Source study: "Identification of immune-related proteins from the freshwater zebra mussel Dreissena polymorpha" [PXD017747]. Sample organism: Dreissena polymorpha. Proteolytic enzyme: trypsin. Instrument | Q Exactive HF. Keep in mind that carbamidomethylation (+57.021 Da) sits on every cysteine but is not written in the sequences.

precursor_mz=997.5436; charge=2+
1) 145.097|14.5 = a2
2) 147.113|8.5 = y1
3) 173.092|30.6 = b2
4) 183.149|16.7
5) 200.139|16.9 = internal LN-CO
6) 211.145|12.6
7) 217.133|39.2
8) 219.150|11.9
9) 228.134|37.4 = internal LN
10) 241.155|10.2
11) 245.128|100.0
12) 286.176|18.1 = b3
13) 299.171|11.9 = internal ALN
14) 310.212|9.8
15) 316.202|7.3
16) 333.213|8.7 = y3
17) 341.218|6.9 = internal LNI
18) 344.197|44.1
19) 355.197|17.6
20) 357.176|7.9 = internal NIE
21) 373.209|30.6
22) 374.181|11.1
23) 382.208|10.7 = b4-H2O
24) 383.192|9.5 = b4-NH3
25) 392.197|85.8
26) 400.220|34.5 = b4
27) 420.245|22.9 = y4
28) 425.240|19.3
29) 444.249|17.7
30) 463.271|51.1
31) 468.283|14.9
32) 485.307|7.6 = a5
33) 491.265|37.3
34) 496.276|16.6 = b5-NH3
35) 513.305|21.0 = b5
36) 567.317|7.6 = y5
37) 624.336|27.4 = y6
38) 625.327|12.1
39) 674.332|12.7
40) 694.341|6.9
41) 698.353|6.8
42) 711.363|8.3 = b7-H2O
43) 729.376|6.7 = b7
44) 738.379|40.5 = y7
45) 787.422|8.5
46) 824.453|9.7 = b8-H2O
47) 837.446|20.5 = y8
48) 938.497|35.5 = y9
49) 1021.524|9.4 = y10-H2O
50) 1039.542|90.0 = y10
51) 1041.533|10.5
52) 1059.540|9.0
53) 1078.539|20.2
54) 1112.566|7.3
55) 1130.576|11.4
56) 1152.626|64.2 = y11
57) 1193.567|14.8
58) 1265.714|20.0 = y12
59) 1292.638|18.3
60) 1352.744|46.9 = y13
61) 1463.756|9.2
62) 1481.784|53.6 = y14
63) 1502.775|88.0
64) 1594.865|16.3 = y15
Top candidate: TALNIESLITTVNGFSSVK
Certainty: confident, 99%
PTMs: none | Elemental formula: C88H148N22O30 | Precursor mass error: -0.3 ppm | Bond coverage: 16 of 18 | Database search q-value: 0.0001 | Order not fixed by the main ion series: T1-A2, S17-V18
Likely co-fragmented peptide: FPFVPIVDGSFLTEAPEK [z=2] - 245.13 [b2], 373.21 [y3], 392.20 [b3], 491.27 [b4], 674.33 [y6], 787.42 [y7], 1078.54 [y10], 1193.57 [y11], 1292.64 [y12], 1502.78 [y14]